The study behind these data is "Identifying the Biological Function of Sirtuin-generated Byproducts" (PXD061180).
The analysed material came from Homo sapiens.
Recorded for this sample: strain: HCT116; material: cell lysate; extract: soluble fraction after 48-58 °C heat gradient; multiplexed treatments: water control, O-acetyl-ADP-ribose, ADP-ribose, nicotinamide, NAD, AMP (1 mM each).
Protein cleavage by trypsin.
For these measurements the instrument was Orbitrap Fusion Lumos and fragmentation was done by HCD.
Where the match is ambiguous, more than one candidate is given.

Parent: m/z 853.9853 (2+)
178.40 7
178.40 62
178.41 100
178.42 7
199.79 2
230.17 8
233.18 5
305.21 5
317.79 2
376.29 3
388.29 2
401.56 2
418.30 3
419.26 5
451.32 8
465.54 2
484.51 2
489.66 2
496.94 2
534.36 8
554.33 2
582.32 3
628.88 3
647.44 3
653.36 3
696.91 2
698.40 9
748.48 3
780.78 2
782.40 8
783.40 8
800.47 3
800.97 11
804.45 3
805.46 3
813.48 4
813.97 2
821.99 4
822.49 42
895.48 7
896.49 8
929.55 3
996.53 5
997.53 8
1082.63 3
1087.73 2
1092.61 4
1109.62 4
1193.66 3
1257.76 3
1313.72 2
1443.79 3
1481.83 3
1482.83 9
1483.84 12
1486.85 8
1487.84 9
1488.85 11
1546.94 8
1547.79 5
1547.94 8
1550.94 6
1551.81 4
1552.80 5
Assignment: [TMTpro]-NYAELTIM[Oxidation]K[TMTpro]
Conf.: highly likely, 90%
Calculated mass: 1705.9570 Da | Precursor mass error: -0.6 ppm | Precursor neutral mass: 1705.956 Da
Marked peaks:
305.21  cleaved tag
419.26  b1
451.32  y1
534.36  y2-CH4SO
554.33  a2
582.32  b2
647.44  y3-CH4SO
653.36  b3
748.48  y4-CH4SO
782.40  b4
821.99  prec-CH4SO 2+
895.48  b5
996.53  b6
1109.62  b7